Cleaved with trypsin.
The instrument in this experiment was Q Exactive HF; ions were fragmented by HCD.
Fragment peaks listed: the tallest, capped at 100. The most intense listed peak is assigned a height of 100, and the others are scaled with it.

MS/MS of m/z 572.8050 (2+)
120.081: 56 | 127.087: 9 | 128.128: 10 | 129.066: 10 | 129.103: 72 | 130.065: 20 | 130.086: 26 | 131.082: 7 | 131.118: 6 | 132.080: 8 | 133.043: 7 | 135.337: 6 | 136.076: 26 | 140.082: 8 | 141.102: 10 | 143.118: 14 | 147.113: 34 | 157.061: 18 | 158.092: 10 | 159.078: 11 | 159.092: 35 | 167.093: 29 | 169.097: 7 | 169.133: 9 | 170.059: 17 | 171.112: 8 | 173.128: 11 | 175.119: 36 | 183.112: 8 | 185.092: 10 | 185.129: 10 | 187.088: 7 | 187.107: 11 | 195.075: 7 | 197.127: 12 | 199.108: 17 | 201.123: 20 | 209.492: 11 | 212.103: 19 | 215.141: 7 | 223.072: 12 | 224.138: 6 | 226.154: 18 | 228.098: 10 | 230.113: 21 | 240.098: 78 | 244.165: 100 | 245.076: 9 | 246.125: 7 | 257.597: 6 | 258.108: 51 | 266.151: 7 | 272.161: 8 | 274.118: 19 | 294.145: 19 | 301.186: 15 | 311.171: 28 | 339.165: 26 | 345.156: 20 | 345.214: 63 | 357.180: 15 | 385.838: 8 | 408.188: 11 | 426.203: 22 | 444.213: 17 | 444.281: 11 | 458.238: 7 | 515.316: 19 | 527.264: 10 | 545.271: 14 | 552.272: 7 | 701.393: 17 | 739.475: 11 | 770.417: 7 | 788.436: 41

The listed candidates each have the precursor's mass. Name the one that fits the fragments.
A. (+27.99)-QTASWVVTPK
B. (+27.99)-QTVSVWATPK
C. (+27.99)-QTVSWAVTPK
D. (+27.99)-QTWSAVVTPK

Candidate C. The matched b and y ions number 6 for A, 9 for B, 11 for C and 6 for D.

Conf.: high
Peak labels: 129.066 a_1+, 129.103 y_1-H2O+, 130.086 y_1-NH3+, 143.118 AV-CO internal, 147.113 y_1+, 157.061 b_1+, 159.092 Imm-W, 169.097 VS-H2O internal, 171.112 AV internal, 173.128 TV-CO internal, 183.112 TV-H2O internal, 187.107 VS internal, 199.108 TP internal, 201.123 TV internal, 226.154 y_2-H2O+, 230.113 a_2+, 240.098 b_2-H2O+, 244.165 y_2+, 246.125 SW-CO internal, 258.108 b_2+, 272.161 AVT internal, 274.118 SW internal, 339.165 b_3-H2O+, 345.156 SWA internal, 345.214 y_3+, 357.180 b_3+, 426.203 b_4-H2O+, 444.213 b_4+, 444.281 y_4+, 458.238 WAVT internal, 515.316 y_5+, 701.393 y_6+, 770.417 y_7-H2O+, 788.436 y_7+